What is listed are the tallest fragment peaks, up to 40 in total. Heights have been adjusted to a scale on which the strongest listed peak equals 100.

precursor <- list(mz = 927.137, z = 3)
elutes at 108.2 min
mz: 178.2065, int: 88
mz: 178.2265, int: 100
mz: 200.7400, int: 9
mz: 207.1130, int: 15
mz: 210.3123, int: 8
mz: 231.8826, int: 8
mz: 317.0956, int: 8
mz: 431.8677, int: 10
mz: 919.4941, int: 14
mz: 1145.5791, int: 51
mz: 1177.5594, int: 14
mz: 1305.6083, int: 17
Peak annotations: 919.4941 y9, 1145.5791 y11 +PE, 1305.6083 y12 +C[Carbamidomethyl], 207.1130 a2
Peptide call: SFFGPLELVEK[GG]LC[Carbamidomethyl]PEASDIATSVR
Certainty: 60%
Not ruled out: something else, probability 40%

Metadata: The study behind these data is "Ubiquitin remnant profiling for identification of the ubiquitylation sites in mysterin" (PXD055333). Sample species: Homo sapiens. Recorded for this sample: strain: HEK293T; material: cells; genotype: mysterin RING finger and ATPase mutant (H4014N/K2426A/K2775A) overexpression; extract: K-ε-GG ubiquitin remnant peptide enrichment. The proteins were cleaved with trypsin. MS instrument: Orbitrap Fusion Lumos | fragmentation: HCD.